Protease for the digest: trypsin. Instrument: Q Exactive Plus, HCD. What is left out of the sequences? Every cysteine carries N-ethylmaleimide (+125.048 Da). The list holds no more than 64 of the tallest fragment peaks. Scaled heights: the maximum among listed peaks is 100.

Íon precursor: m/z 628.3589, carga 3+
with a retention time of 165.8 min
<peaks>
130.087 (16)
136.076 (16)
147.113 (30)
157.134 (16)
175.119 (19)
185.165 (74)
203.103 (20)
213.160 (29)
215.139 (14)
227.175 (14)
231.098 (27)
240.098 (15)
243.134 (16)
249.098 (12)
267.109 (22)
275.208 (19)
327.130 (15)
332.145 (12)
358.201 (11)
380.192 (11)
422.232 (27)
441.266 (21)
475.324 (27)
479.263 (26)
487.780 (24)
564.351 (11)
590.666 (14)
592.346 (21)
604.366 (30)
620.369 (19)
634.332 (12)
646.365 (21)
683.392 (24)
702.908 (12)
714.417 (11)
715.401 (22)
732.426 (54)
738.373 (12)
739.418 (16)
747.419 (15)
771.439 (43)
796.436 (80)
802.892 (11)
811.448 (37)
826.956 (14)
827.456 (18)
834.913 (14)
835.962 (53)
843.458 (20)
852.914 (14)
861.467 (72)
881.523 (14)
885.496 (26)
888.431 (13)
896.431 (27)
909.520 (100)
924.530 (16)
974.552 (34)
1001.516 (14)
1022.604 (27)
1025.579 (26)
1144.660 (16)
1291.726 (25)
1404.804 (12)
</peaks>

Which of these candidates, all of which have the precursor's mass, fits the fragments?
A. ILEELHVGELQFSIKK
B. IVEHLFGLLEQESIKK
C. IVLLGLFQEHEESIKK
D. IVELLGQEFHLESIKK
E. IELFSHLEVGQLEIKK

The answer is B.

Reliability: almost certain
Peak annotations: {"b8": 909.520, "b7": 796.436, "a2": 185.165, "y7": 861.467, "y6": 732.426, "y14 2+": 835.962, "y13 2+": 771.439, "y8": 974.552, "y1": 147.113, "y5": 604.366, "b2": 213.160, "y7-H2O 2+": 422.232, "y4": 475.324, "b9": 1022.604, "y15 2+": 885.496, "b4": 479.263, "y11": 1291.726, "y8 2+": 487.780, "y6-NH3": 715.401, "int. EH": 267.109, "y11 2+": 646.365, "b5": 592.346, "y7-H2O": 843.458, "y2": 275.208, "y14-H2O 2+ 13C": 827.456, "int. LE": 243.134, "y1-NH3": 130.087, "b6": 739.418, "y10": 1144.660, "a8": 881.523, "int. LE-CO": 215.139, "y15 3+": 590.666, "y14-H2O 2+": 826.956, "int. LL": 227.175, "y12 2+": 702.908, "y12": 1404.804, "int. EH-H2O": 249.098, "a5": 564.351, "y6-NH3 2+": 358.201, "int. EHL": 380.192, "y6-H2O": 714.417}